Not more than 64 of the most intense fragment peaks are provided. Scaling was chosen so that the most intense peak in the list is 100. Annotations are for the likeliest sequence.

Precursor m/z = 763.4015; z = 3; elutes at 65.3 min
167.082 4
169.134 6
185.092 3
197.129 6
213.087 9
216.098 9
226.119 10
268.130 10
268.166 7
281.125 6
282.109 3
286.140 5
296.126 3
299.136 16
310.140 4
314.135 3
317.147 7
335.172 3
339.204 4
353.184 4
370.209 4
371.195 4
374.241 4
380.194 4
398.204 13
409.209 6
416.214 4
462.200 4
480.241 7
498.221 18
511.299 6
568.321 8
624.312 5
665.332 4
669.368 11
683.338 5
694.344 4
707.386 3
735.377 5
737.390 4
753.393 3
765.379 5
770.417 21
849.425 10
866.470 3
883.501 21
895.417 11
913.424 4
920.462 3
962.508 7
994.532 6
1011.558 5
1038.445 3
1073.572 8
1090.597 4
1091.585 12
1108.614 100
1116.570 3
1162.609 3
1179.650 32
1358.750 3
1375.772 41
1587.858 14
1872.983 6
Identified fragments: y3 at 374.241, y4 at 511.299, y5 at 568.321, y6 at 669.368, y7 at 770.417, y8 at 883.501, y9 at 1011.558, y10 at 1108.614, y11 at 1179.650, y13 at 1375.772, y15 at 1587.858, y18 at 1872.983, b2 at 216.098, b3 at 317.147, b4 at 416.214, b9 at 913.424, y7-NH3 at 753.393, y8-NH3 at 866.470, y9-NH3 at 994.532, y10-H2O at 1090.597, y10-NH3 at 1091.585, y13-NH3 at 1358.750, y14-NH3²⁺ at 737.390, b3-H2O at 299.136, b4-H2O at 398.204, b7-H2O at 683.338, b9-H2O at 895.417, internal PS-H2O at 167.082, internal VP-CO at 169.134, internal PS at 185.092, internal VP at 197.129, internal PD at 213.087, internal PQ at 226.119, internal PST-H2O at 268.130, internal PVA at 268.166, internal PST at 286.140, internal TPD-H2O at 296.126, internal PDP at 310.140, internal TPD at 314.135, internal PQL at 339.204, internal PDPV at 409.209, internal PSTPD at 498.221
Rank 1: QSTVPSTPDPVAPQLTTGHNLK
Estimated confidence: 99%
Other candidates: none
Elemental formula: C99H162N28O34
Calculated mass: 2287.1808 Da
Precursor mass error: +0.8 ppm
Matched intensity: 82%
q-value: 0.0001
Precursor neutral mass: 2287.183 Da

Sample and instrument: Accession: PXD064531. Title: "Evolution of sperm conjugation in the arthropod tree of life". Sample conditions: organism: Cuerna striata; material: spermatostyles (pooled from several males); extract: SDS-PAGE gel slice, in-gel tryptic digest; fraction: gel slice 3. Proteins were proteolysed with trypsin. Spectra were acquired on Orbitrap Fusion Lumos.